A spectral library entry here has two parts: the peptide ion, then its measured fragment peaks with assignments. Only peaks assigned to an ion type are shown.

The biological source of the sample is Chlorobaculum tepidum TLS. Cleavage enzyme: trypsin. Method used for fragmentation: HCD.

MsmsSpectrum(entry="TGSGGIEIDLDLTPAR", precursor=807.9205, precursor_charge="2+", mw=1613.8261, peaks={202.08: (56, "int. GSG"), 215.14: (68, "int. LT"), 228.13: (46, "int. GGI"), 243.13: (52, "int. IE"), 259.10: (49, "int. GSGG"), 326.18: (191, "y3-NH3+"), 342.14: (295, "b5-H2O+"), 343.21: (317, "y3+"), 344.14: (67, "int. DLD"), 360.15: (97, "b5+"), 427.23: (73, "y4-NH3+"), 444.26: (188, "y4+"), 445.24: (196, "a6+"), 455.22: (118, "b6-H2O+"), 457.23: (42, "int. IDLD"), 473.24: (83, "b6+"), 557.34: (504, "y5+"), 584.27: (92, "b7-H2O+"), 602.28: (72, "b7+"), 672.37: (217, "y6+"), 785.45: (493, "y7+"), 883.46: (44, "y8-NH3+"), 900.48: (830, "y8+"), 1013.56: (611, "y9+"), 1124.59: (189, "y10-H2O+"), 1142.60: (999, "y10+"), 1255.69: (163, "y11+"), 1312.71: (142, "y12+"), 1369.73: (176, "y13+"), 1456.77: (45, "y14+")})
Conf.: near certain, 99%